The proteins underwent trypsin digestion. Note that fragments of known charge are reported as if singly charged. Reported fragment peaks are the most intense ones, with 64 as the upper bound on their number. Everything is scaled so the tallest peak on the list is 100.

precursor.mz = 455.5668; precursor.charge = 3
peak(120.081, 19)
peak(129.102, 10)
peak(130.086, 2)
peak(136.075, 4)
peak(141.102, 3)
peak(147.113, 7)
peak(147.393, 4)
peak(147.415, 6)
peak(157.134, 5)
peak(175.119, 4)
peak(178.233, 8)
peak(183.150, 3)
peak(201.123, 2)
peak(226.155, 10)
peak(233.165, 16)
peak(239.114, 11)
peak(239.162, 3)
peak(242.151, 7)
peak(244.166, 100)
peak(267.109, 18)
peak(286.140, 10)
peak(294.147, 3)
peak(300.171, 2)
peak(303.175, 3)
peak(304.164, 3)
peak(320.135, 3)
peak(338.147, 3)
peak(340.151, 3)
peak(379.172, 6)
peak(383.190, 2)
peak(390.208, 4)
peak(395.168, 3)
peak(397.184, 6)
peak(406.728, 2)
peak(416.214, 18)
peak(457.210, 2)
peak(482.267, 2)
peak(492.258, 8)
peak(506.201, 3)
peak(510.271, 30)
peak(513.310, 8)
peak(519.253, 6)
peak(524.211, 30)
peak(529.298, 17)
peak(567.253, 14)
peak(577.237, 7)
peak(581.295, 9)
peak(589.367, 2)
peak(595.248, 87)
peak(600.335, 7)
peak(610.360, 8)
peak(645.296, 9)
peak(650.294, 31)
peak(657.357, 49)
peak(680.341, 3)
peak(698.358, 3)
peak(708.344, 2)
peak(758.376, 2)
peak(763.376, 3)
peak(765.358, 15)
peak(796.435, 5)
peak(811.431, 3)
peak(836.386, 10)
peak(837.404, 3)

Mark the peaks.
147.113 y1; 244.166 y2; 416.214 y4; 529.298 y5; 600.335 y6; 657.357 y7; 267.109 b2; 338.147 b3; 395.168 b4; 524.211 b5; 595.248 b6; 765.358 b8; 836.386 b9; 129.102 y1-H2O; 130.086 y1-NH3; 226.155 y2-H2O; 320.135 b3-H2O; 506.201 b5-H2O; 577.237 b6-H2O; 239.114 a2; 567.253 a6; 242.151 int(ALG); 286.140 int(IGD); 383.190 int(IGDP)

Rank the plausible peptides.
{"HEAGEALGAIGDPK": "very high"}

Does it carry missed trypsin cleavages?
No missed sites.

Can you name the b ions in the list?
b2, b3, b4, b5, b6, b8 and b9.

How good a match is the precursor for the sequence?
The theoretical m/z is 455.5650, which gives an error of +3.9 ppm.

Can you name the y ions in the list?
y1, y2, y4, y5, y6 and y7.